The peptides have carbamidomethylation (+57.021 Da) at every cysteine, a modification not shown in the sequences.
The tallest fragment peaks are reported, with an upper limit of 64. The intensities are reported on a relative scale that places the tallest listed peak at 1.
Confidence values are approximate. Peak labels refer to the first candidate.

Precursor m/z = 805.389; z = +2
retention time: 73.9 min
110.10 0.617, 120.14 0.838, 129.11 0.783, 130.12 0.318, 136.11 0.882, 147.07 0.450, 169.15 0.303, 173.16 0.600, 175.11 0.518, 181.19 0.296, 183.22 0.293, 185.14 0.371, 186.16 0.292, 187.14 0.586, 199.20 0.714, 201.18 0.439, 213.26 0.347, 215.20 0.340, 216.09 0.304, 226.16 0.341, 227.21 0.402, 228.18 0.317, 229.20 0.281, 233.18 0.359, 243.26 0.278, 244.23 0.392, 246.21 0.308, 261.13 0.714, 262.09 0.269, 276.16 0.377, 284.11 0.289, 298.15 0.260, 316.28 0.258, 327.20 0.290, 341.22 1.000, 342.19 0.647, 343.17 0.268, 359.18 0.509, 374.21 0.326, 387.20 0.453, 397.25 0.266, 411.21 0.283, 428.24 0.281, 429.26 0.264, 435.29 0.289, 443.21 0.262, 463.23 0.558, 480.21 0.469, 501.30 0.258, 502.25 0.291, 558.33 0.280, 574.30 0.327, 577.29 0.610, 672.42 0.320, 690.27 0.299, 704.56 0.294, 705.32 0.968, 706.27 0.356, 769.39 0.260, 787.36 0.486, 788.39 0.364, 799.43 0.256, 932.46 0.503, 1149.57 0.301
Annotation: {"341.22": "y3", "136.11": "imm. Y", "120.14": "imm. F", "129.11": "y1-H2O", "359.18": "a4", "932.46": "y8", "387.20": "b4", "147.07": "y1", "244.23": "y2", "226.16": "y2-H2O", "169.15": "b2"}
Interpretation: (-17.03)-QGAFQYPIYSMPPK, 90%
Intensity explained: 24% | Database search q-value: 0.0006 | Neutral mass: 1608.763 Da

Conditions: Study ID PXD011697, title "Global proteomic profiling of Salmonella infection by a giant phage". Biological source: Salmonella phage SPN3US. Sample conditions: material: cells; medium: M9CA medium with glucose. Enzymatic digestion was performed using trypsin. The peptides were measured on Orbitrap Fusion Lumos. Fragments were measured at unit resolution, so match them within 0.5 m/z.